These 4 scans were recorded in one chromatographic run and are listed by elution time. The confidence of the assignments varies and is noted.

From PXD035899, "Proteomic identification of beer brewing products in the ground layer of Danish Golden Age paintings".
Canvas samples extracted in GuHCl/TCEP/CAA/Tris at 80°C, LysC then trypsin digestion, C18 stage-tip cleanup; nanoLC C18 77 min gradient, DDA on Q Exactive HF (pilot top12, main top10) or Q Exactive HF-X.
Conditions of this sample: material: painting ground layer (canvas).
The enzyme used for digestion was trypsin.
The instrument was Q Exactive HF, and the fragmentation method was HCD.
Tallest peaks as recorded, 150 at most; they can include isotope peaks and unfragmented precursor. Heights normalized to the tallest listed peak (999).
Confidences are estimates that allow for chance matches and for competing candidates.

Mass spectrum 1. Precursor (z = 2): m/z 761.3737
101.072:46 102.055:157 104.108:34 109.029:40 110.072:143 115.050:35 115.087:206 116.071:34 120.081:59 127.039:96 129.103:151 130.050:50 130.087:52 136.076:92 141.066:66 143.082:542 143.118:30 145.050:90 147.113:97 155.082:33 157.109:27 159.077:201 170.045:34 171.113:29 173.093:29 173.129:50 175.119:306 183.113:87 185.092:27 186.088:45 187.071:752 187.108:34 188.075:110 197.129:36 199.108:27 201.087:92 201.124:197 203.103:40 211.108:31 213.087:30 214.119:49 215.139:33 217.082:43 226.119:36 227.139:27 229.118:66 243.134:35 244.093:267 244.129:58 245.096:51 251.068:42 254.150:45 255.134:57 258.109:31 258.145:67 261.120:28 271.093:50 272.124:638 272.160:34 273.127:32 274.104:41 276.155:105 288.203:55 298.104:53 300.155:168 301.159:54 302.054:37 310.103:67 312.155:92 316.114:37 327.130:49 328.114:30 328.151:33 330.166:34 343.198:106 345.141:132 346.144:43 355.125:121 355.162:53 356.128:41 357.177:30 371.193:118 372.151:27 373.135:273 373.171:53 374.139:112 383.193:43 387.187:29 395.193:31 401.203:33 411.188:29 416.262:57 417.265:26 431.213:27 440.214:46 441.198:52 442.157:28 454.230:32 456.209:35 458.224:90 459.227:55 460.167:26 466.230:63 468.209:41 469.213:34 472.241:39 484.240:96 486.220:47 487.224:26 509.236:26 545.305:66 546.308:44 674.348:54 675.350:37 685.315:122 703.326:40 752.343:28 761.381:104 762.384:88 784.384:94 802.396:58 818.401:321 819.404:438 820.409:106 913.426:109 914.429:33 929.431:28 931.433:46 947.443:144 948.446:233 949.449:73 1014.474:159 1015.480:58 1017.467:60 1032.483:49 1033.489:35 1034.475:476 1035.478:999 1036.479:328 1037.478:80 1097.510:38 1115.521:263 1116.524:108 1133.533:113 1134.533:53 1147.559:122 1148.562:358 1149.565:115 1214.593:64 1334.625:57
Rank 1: GEGQ(+0.98)ISEGSEEQIR picked at isotope +2
Assignment confidence: highly likely
Also possible: none
Species: Triticum aestivum
Matched peaks: 175.119 = y1 | 288.203 = y2 | 416.262 = y3 | 545.305 = y4 | 674.348 = y5 | 818.401 = y7 | 947.443 = y8 | 1034.475 = y9 | 1147.559 = y10 | 187.071 = b2 | 244.093 = b3 | 373.135 = b4 | 486.220 = b5 | 157.109 = y1-H2O | 929.431 = y8-H2O | 355.125 = b4-H2O | 468.209 = b5-H2O | 159.077 = a2 | 345.141 = a4 | 458.224 = a5 | 274.104 = int. SEG | 298.104 = int. EGQ(+0.98)-H2O | 300.155 = int. GQ(+0.98)I | 312.155 = int. Q(+0.98)IS-H2O | 316.114 = int. EGQ(+0.98) | 330.166 = int. Q(+0.98)IS | 371.193 = int. EQI | 387.187 = int. GQ(+0.98)IS | 101.072 = imm. Q | 102.055 = imm. E | 188.075 = b2 isotope | 245.096 = b3 isotope | 301.159 = int. GQ(+0.98)I isotope | 346.144 = a4 isotope | 356.128 = b4-H2O isotope | 374.139 = b4 isotope | 417.265 = y3 isotope | 459.227 = a5 isotope | 487.224 = b5 isotope | 546.308 = y4 isotope | 675.350 = y5 isotope | 819.404 = y7 isotope | 820.409 = y7 2nd isotope | 948.446 = y8 isotope | 949.449 = y8 2nd isotope | 1035.478 = y9 isotope | 1036.479 = y9 2nd isotope | 1037.478 = y9 3rd isotope | 1148.562 = y10 isotope | 1149.565 = y10 2nd isotope

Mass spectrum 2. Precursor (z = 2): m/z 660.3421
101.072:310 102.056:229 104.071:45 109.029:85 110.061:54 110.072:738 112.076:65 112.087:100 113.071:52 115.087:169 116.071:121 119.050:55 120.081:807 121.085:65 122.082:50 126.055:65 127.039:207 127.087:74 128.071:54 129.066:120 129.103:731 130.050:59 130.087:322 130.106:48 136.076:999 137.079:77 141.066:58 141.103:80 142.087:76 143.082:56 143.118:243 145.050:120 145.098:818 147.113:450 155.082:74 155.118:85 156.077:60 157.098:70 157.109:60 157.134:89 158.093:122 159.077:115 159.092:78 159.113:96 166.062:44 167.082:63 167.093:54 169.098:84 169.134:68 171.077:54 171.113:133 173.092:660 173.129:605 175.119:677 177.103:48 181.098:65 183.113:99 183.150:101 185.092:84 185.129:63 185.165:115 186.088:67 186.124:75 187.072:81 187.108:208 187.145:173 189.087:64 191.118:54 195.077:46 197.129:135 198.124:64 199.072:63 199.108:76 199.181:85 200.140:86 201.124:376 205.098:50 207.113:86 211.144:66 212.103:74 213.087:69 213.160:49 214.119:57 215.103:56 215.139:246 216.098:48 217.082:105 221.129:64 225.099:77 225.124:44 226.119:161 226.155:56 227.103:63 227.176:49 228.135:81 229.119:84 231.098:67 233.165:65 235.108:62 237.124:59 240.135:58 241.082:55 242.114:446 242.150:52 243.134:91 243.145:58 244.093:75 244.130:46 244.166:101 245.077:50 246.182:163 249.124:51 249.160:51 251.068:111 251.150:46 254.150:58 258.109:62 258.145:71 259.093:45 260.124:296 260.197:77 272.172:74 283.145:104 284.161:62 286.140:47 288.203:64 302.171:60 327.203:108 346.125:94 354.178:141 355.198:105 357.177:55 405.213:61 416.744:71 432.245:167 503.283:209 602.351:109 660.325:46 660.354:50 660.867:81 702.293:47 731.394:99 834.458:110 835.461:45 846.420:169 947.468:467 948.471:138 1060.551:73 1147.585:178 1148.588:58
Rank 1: TASITDEVAGEVK
Assignment confidence: almost certain
Also possible: none
Species: Saccharomyces cerevisiae
Matched peaks: 147.113 = y1 | 246.182 = y2 | 432.245 = y4 | 503.283 = y5 | 602.351 = y6 | 731.394 = y7 | 846.420 = y8 | 947.468 = y9 | 1060.551 = y10 | 1147.585 = y11 | 173.092 = b2 | 260.124 = b3 | 129.103 = y1-H2O | 130.087 = y1-NH3 | 155.082 = b2-H2O | 242.114 = b3-H2O | 355.198 = b4-H2O | 145.098 = a2 | 228.135 = int. VAG | 258.109 = int. AGE | 284.161 = int. SIT-H2O | 286.140 = int. GEV | 302.171 = int. SIT | 346.125 = int. TDE | 357.177 = int. EVAG | 102.056 = imm. E | 130.106 = y1-H2O isotope | 948.471 = y9 isotope | 1148.588 = y11 isotope

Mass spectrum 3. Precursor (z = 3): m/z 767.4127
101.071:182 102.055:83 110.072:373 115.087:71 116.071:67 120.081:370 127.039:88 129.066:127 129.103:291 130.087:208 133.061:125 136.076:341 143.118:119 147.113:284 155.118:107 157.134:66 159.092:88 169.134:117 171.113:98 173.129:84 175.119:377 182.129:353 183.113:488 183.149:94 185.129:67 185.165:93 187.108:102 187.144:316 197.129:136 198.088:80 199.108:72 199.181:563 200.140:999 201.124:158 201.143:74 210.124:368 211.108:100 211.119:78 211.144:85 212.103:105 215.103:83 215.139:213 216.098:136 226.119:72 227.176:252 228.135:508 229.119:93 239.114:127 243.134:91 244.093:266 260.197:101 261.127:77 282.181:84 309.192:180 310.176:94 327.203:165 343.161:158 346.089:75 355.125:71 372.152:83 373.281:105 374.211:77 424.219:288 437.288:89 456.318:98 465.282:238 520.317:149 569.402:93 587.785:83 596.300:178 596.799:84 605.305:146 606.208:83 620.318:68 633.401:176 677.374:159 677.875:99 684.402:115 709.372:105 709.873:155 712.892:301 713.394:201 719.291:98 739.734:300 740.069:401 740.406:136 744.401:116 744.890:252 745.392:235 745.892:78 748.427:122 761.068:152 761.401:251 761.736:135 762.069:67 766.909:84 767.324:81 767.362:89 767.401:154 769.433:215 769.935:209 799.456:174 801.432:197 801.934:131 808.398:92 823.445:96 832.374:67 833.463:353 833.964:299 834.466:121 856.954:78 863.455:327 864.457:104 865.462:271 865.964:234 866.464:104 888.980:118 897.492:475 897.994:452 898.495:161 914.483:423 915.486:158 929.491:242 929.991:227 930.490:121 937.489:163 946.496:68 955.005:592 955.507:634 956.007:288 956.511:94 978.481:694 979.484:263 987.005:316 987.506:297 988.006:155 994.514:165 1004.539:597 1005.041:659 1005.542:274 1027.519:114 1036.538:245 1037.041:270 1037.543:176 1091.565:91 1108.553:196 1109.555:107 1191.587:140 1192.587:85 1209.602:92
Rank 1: QVVDQQLAGRLPWSTGLQM(+15.99)R picked at isotope +1
Assignment confidence: more likely than not
Also possible: QVVDQQLAGRLP(+15.99)WSTGLQMR picked at isotope +1 (less likely)
The fragments leave the site open.
Matched peaks (first sequence): 175.119 = y1 | 620.318 = y5 | 808.398 = y7 | 709.372 = y12 2+ | 744.890 = y13 2+ | 801.432 = y14 2+ | 865.462 = y15 2+ | 929.491 = y16 2+ | 987.005 = y17 2+ | 1036.538 = y18 2+ | 228.135 = b2 | 327.203 = b3 | 744.401 = y7-CH4SO | 677.374 = y12-CH4SO 2+ | 712.892 = y13-CH4SO 2+ | 769.433 = y14-CH4SO 2+ | 833.463 = y15-CH4SO 2+ | 856.954 = y15-NH3 2+ | 897.492 = y16-CH4SO 2+ | 955.005 = y17-CH4SO 2+ | 1004.539 = y18-CH4SO 2+ | 210.124 = b2-H2O | 211.108 = b2-NH3 | 309.192 = b3-H2O | 310.176 = b3-NH3 | 424.219 = b4-H2O | 101.071 = a1 | 200.140 = a2 | 761.068 = prec-H2O 3+ | 761.401 = prec-NH3 3+ | 343.161 = int. VDQ | 372.152 = int. DQQ | 159.092 = imm. W | 201.143 = a2 isotope | 677.875 = y12-CH4SO 2+ isotope | 709.873 = y12 2+ isotope | 713.394 = y13-CH4SO 2+ isotope | 745.392 = y13 2+ isotope | 745.892 = y13 2+ 2nd isotope | 761.736 = prec-NH3 3+ isotope | 762.069 = prec-NH3 3+ 2nd isotope | 769.935 = y14-CH4SO 2+ isotope | 801.934 = y14 2+ isotope | 833.964 = y15-CH4SO 2+ isotope | 834.466 = y15-CH4SO 2+ 2nd isotope | 865.964 = y15 2+ isotope | 866.464 = y15 2+ 2nd isotope | 897.994 = y16-CH4SO 2+ isotope | 898.495 = y16-CH4SO 2+ 2nd isotope | 929.991 = y16 2+ isotope | 930.490 = y16 2+ 2nd isotope | 955.507 = y17-CH4SO 2+ isotope | 956.007 = y17-CH4SO 2+ 2nd isotope | 956.511 = y17-CH4SO 2+ 3rd isotope | 987.506 = y17 2+ isotope | 988.006 = y17 2+ 2nd isotope | 1005.041 = y18-CH4SO 2+ isotope | 1005.542 = y18-CH4SO 2+ 2nd isotope | 1037.041 = y18 2+ isotope | 1037.543 = y18 2+ 2nd isotope

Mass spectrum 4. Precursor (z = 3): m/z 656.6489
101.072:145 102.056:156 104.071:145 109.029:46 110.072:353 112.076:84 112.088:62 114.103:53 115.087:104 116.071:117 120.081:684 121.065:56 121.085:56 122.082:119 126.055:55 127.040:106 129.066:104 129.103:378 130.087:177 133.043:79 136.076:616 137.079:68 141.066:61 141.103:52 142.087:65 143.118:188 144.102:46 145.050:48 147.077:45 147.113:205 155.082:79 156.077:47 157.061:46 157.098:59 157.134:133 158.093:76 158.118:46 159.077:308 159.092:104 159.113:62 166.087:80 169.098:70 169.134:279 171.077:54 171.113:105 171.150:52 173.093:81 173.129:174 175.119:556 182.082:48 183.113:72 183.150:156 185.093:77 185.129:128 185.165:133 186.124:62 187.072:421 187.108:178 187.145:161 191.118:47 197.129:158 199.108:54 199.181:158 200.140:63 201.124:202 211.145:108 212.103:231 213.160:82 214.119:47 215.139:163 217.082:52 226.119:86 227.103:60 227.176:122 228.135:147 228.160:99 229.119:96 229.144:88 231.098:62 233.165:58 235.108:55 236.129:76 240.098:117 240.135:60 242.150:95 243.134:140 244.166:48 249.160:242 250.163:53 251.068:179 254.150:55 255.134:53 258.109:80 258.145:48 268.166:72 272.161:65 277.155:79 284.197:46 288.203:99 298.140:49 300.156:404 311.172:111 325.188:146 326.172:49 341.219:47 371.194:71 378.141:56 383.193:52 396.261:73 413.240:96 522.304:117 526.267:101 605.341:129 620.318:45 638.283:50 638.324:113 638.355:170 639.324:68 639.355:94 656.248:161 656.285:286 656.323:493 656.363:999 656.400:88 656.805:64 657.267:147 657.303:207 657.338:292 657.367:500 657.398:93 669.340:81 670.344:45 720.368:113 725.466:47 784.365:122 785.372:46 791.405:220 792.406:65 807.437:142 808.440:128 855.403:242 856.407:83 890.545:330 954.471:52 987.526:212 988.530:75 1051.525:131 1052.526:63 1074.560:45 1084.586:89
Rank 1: DALLQQ(+0.98)C(+57.02)SPVADM(+15.99)SFLR
Assignment confidence: about even
Also possible: DALLQ(+0.98)QC(+57.02)SPVADM(+15.99)SFLR (about even)
Matched peaks (first sequence): 175.119 = y1 | 288.203 = y2 | 522.304 = y4 | 669.340 = y5 | 784.365 = y6 | 855.403 = y7 | 954.471 = y8 | 1051.525 = y9 | 526.267 = y9 2+ | 187.072 = b2 | 300.156 = b3 | 413.240 = b4 | 158.093 = y1-NH3 | 605.341 = y5-CH4SO | 326.172 = y5-H2O 2+ | 720.368 = y6-CH4SO | 791.405 = y7-CH4SO | 987.526 = y9-CH4SO | 1074.560 = y10-CH4SO | 159.077 = a2 | 272.161 = a3 | 268.166 = int. PVA | 371.194 = int. LQQ(+0.98) | 383.193 = int. PVAD | 101.072 = imm. Q | 112.088 = imm. R-NH3 | 120.081 = imm. F | 133.043 = imm. C(cam) | 121.085 = imm. F isotope | 670.344 = y5 isotope | 785.372 = y6 isotope | 792.406 = y7-CH4SO isotope | 856.407 = y7 isotope | 988.530 = y9-CH4SO isotope | 1052.526 = y9 isotope